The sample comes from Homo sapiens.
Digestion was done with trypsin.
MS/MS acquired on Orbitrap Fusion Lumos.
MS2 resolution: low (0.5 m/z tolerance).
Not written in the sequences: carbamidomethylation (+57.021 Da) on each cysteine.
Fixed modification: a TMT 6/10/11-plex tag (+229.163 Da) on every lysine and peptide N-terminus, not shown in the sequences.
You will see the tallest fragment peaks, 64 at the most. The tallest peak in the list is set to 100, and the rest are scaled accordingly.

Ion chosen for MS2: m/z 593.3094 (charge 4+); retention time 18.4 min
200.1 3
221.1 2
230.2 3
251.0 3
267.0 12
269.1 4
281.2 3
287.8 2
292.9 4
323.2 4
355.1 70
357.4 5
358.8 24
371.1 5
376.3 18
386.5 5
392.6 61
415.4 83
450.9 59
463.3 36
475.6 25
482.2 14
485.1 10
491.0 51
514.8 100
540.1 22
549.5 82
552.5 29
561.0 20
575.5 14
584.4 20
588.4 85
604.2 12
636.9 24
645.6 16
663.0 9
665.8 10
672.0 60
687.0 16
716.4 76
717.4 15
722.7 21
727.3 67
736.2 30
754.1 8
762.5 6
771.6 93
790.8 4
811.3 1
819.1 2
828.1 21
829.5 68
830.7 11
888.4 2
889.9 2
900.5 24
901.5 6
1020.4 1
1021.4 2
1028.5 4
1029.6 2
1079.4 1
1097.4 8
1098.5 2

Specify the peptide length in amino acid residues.
15 residues.

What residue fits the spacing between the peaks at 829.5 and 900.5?
They sit 71.0 apart, and that matches alanine (A) (residue mass 71.0).

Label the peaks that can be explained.
m/z 376.3: y1
m/z 463.3: y2
m/z 475.6: y4^2
m/z 540.1: y5^2
m/z 588.4: y6^2
m/z 672.0: y7^2
m/z 736.2: y8^2
m/z 491.0: y8^3
m/z 771.6: y9^2
m/z 828.1: y10^2
m/z 552.5: y10^3
m/z 645.6: b4
m/z 323.2: b4^2
m/z 716.4: b5
m/z 358.8: b5^2
m/z 829.5: b6
m/z 900.5: b7
m/z 450.9: b7^2
m/z 1028.5: b8
m/z 575.5: y3-NH3
m/z 687.0: y8-H3PO4^2
m/z 722.7: y9-H3PO4^2
m/z 762.5: y9-H2O^2
m/z 1097.4: b9-H3PO4
m/z 549.5: b9-H3PO4^2
m/z 514.8: b8^2 or y9^3
m/z 717.4: b5+i
m/z 901.5: b7+i
m/z 1029.6: b8+i
m/z 1098.5: b9-H3PO4+i

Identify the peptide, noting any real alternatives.
DGQDAIAQS(+79.97)PEKESK, probability 99%

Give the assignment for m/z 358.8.
m/z 358.8, ion b5^2, the first 5 residues (DGQDA), charge 2+.